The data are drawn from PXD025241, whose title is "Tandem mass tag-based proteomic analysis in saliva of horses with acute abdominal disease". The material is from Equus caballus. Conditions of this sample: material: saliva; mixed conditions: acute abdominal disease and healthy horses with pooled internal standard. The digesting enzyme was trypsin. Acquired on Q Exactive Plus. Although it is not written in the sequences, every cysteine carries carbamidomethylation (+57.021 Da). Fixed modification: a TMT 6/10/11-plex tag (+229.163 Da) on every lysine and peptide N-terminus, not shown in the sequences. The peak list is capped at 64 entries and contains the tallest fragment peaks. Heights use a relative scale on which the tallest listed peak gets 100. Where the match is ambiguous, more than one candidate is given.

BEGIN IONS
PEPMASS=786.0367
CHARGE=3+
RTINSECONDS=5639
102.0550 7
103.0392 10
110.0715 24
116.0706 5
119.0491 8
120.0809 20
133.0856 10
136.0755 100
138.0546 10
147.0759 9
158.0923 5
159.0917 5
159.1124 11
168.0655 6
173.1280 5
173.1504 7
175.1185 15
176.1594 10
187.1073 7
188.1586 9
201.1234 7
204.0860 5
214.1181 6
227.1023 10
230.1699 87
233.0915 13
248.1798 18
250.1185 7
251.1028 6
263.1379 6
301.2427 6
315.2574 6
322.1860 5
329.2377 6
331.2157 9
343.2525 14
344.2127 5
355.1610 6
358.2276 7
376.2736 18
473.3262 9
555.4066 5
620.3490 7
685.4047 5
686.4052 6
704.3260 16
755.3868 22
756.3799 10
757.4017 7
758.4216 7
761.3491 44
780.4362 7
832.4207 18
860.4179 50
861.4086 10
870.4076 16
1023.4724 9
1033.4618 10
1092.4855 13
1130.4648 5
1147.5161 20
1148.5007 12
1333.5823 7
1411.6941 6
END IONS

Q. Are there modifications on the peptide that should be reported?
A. Negative.

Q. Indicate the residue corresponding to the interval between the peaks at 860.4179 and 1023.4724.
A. The gap comes to 163.0545. The residue that fits is tyrosine (Y), residue mass 163.0633.

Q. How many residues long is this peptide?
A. Residue count: 18.

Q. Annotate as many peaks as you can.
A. 102.0550 E immonium, 120.0809 F immonium, 136.0755 Y immonium, 158.0923 y1-NH3, 159.1124 int(SV-CO), 175.1185 y1, 187.1073 int(SV), 214.1181 int(VN), 230.1699 tag ion, 233.0915 int(YS-H2O), 251.1028 int(YS), 263.1379 int(VY), 322.1860 y2, 331.2157 b1, 704.3260 b4, 755.3868 y6, 761.3491 b5, 832.4207 a6, 860.4179 b6, 870.4076 y7, 1023.4724 b7, 1033.4618 y8, 1092.4855 b8-H2O, 1147.5161 y9

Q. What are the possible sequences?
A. TEEDGVYSVNYDGYNVFR (confidence 99%)

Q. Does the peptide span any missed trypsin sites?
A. Missed sites: 0.